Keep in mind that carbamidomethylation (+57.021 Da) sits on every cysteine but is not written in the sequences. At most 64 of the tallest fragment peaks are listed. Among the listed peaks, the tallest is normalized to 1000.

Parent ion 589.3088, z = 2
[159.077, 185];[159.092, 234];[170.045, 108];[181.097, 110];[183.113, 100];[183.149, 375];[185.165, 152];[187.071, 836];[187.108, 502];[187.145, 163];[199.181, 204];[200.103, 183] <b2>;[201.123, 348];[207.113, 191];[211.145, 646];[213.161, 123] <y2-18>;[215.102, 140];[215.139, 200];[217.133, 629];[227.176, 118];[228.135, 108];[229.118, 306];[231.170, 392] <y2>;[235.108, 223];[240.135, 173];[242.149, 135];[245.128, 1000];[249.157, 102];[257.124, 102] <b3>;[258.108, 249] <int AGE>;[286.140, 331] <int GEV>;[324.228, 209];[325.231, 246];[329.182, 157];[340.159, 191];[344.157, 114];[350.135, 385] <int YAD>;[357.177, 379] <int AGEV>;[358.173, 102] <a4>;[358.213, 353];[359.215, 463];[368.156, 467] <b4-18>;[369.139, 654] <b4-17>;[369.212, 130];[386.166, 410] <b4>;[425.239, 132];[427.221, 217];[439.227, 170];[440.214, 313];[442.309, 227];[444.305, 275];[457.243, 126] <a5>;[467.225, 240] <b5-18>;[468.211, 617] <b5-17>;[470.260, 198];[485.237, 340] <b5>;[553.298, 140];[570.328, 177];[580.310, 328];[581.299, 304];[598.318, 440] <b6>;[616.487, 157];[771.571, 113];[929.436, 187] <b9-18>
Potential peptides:
1) QAGEVLYADVL (near certain)
Explained intensity: 32%
Organism: Madurella mycetomatis
Specificity: one end was not made by the enzyme

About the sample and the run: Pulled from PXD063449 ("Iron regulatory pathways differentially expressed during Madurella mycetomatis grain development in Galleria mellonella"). The sample was sourced from Madurella mycetomatis. The sample: strain: MM55; material: mycelia; treatment: iron limitation; time: 7 days; medium: iron-deplete yeast nitrogen base with glucose and glutamine, pH 6.5; extract: SDS lysate, FASP tryptic digest. Protease used: trypsin. Acquisition details: instrument Q Exactive, fragmentation HCD.